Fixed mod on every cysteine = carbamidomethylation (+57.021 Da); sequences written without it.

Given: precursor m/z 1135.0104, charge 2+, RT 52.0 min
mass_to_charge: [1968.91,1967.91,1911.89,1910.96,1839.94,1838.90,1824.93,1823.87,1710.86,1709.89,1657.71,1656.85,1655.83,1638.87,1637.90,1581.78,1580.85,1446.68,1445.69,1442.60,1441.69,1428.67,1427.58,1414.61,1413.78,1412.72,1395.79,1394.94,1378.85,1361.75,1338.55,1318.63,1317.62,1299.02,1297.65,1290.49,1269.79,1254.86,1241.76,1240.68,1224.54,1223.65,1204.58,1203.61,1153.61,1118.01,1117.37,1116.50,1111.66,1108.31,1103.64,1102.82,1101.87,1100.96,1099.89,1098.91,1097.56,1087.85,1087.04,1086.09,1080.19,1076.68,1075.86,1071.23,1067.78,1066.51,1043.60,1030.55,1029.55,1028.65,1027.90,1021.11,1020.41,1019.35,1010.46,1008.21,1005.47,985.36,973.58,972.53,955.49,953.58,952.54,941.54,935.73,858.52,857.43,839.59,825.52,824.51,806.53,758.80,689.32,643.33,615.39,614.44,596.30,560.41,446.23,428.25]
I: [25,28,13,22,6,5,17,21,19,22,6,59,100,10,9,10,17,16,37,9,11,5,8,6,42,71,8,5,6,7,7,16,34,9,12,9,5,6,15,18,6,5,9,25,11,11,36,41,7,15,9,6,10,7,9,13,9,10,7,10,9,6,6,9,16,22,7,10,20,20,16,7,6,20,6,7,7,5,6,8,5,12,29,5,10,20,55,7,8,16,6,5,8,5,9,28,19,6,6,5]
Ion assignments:
| m/z | ion |
|---|---|
| 560.41 | y5+ |
| 689.32 | y6+ +E |
| 857.43 | y8+ +PA |
| 972.53 | y9+ +D |
| 1029.55 | y10+ +G |
| 1116.50 | y11+ +S |
| 1203.61 | y12+ +S |
| 1317.62 | y13+ +N |
| 1445.69 | y14+ +Q |
| 1655.83 | y16+ +PL |
| 1823.87 | y18+ +PA |
| 1910.96 | y19+ +S |
| 446.23 | b4+ |
| 614.44 | b6+ +PA |
| 824.51 | b8+ +PL |
| 952.54 | b9+ +Q |
| 1066.51 | b10+ +N |
| 1153.61 | b11+ +S |
| 1240.68 | b12+ +S |
| 1297.65 | b13+ +G |
| 1412.72 | b14+ +D |
| 1580.85 | b16+ +PA |
| 1709.89 | b17+ +E |
| 1838.90 | b18+ +E |
| 1967.91 | b19+ +E |
| 839.59 | y8-H2O+ |
| 955.49 | y9-NH3+ |
| 1427.58 | y14-H2O+ |
| 1637.90 | y16-H2O+ |
| 1638.87 | y16-NH3+ |
| 428.25 | b4-H2O+ |
| 596.30 | b6-H2O+ |
| 806.53 | b8-H2O+ |
| 1223.65 | b12-NH3+ |
| 1395.79 | b14-NH3+ |
| 1269.79 | a13+ |
| 615.39 | b6+ iso1 |
| 825.52 | b8+ iso1 |
| 858.52 | y8+ iso1 |
| 953.58 | b9+ iso1 |
| 1030.55 | y10+ iso1 |
| 1117.37 | y11+ iso1 |
| 1204.58 | y12+ iso1 |
| 1241.76 | b12+ iso1 |
| 1318.63 | y13+ iso1 |
| 1413.78 | b14+ iso1 |
| 1446.68 | y14+ iso1 |
| 1581.78 | b16+ iso1 |
| 1656.85 | y16+ iso1 |
| 1710.86 | b17+ iso1 |
| 1824.93 | y18+ iso1 |
| 1839.94 | b18+ iso1 |
| 1911.89 | y19+ iso1 |
| 1968.91 | b19+ iso1 |
Possible sequences:
#1 ETQSPAPLQNSSGDPAEEESPV (prob. 0.99)
PTMs: none; Chemical formula: C93H145N25O41; Precursor error: +1.4 ppm; Explained intensity: 73%; Backbone bonds with an ion: 14 of 21; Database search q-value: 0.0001; Order not fixed by the main ion series: E1-Q3, P5-A6, P7-L8, P15-A16, S20-V22

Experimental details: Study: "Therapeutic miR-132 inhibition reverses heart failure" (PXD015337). Sample from Rattus norvegicus. The sample: material: neonatal rat cardiomyocytes, membrane protein fraction. Enzyme: trypsin. Note that the instrument was Orbitrap Fusion Lumos. Expect fragment mass errors of up to 0.5 m/z.